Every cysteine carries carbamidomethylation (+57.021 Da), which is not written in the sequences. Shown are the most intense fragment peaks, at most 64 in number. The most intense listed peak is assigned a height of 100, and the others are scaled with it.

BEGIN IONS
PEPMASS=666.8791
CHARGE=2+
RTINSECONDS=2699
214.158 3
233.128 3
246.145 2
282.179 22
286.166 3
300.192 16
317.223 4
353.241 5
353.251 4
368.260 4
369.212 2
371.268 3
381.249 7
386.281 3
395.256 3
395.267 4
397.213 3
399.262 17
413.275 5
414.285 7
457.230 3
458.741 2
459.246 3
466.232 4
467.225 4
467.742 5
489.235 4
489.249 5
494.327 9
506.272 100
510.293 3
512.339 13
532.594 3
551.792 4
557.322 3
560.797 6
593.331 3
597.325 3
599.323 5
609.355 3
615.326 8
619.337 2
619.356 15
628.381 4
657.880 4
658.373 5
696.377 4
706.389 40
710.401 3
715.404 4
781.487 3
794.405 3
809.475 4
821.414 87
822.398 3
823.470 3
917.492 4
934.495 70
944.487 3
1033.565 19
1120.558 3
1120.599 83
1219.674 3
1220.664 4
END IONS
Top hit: LVSVLDSIPYAR (99%)
Formula: C61H101N15O18 | Calculated mass: 1331.7449 Da | Precursor error: -0.9 ppm | Share of listed intensity explained: 77% | Species: Caulobacter vibrioides
Annotated peaks: 506.272: y4 | 619.356: y5 | 706.389: y6 | 821.414: y7 | 934.495: y8 | 1033.565: y9 | 1120.599: y10 | 560.797: y10++ | 1219.674: y11 | 300.192: b3 | 399.262: b4 | 512.339: b5 | 489.249: y4-NH3 | 551.792: y10-H2O++ | 282.179: b3-H2O | 381.249: b4-H2O | 609.355: b6-H2O | 809.475: b8-H2O | 371.268: a4 | 657.880: p-H2O++ | 658.373: p-NH3++

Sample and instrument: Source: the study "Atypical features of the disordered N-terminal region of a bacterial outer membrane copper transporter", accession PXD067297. Material from Caulobacter vibrioides NA1000 was analysed. Conditions of this sample: strain: NA1000; medium: PYE. Digestion was done with trypsin. These spectra were measured on timsTOF Pro.